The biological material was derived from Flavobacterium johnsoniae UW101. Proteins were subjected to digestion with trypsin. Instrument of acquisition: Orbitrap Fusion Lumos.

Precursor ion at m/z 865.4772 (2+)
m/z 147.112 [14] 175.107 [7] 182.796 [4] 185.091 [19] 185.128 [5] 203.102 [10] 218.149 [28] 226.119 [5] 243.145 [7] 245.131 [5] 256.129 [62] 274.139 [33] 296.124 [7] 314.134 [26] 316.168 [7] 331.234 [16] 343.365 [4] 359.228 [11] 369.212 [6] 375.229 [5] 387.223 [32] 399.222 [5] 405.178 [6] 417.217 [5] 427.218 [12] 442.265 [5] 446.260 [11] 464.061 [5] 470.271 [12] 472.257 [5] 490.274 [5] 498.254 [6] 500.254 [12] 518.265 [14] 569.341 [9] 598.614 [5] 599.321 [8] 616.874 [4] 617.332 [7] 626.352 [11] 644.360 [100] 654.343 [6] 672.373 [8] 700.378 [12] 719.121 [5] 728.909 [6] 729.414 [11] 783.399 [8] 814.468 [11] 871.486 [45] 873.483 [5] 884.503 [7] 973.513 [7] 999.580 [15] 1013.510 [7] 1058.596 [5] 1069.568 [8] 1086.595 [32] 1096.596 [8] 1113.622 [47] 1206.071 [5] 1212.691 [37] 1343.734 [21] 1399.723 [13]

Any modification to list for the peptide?
No.

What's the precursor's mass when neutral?
In daltons, 1728.940, from (m/z − 1.00728) × 2.

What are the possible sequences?
TTALMVNKGGIPTDIAK (0.99)

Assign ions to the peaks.
147.112 = y1, 175.107 = a2, 185.091 = b2-H2O, 185.128 = int(AL), 203.102 = b2, 218.149 = y2, 243.145 = int(NK), 245.131 = int(LM), 256.129 = b3-H2O, 274.139 = b3, 296.124 = int(PTD-H2O), 314.134 = int(PTD), 316.168 = int(ALM), 331.234 = y3, 359.228 = a4, 369.212 = b4-H2O, 387.223 = b4, 399.222 = y8-NH3^2+, 417.217 = int(TALM), 427.218 = int(IPTD), 446.260 = y4, 498.254 = int(PTDIA), 500.254 = b5-H2O, 518.265 = b5, 599.321 = b6-H2O, 617.332 = b6, 626.352 = y6-H2O, 644.360 = y6, 672.373 = y13^2+, 728.909 = y14^2+, 814.468 = y8, 871.486 = y9, 973.513 = b10, 999.580 = y10, 1058.596 = a11, 1069.568 = b11-NH3, 1086.595 = b11, 1096.596 = y11-NH3, 1113.622 = y11, 1212.691 = y12, 1343.734 = y13, 1399.723 = b14

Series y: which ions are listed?
y1, y2, y3, y4, y6, y8, y9, y10, y11, y12, y13 and y14.